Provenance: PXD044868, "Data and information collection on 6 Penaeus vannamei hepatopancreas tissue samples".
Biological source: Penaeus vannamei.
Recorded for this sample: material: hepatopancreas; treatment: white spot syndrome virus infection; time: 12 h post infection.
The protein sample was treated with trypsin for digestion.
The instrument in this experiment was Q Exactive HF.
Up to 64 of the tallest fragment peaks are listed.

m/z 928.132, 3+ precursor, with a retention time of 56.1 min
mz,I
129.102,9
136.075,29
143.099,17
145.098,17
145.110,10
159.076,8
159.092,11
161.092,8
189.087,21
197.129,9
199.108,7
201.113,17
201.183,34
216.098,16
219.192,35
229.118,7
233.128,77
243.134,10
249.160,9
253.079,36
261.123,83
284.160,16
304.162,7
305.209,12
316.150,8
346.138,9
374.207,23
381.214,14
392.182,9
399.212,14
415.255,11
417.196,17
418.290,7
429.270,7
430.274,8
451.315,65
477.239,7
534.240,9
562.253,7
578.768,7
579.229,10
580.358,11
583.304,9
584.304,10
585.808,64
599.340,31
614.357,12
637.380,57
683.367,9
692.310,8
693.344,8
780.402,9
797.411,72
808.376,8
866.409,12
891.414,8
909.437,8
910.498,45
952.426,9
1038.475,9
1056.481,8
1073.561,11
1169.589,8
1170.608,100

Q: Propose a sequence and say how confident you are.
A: {"TSLDYLDTFLETGGVPYLC[+57.0215]GEK[+304.2054]": "99%"}

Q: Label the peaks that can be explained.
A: 451.315: y1, 580.358: y2, 637.380: y3, 797.411: y4, 399.212: y4^2+, 910.498: y5, 1073.561: y6, 1170.608: y7, 585.808: y7^2+, 189.087: b2, 417.196: b4, 693.344: b6, 808.376: b7, 1056.481: b9, 1169.589: b10, 683.367: y10-18^2+, 284.160: b3-18, 562.253: b5-18, 891.414: b8-18, 1038.475: b9-18, 161.092: a2, 159.076: internal-TG, 197.129: internal-VP, 216.098: internal-TGG, 229.118: internal-LD, 233.128: internal-PY-28, 243.134: internal-LE, 261.123: internal-PY, 316.150: internal-SLD, 374.207: internal-PYL, 392.182: internal-LDY, 534.240: internal-PYLC[+57.0215], 136.075: Y immonium, 305.209: whole tag

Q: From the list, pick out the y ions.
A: y1, y2, y3, y4, y5, y6 and y7.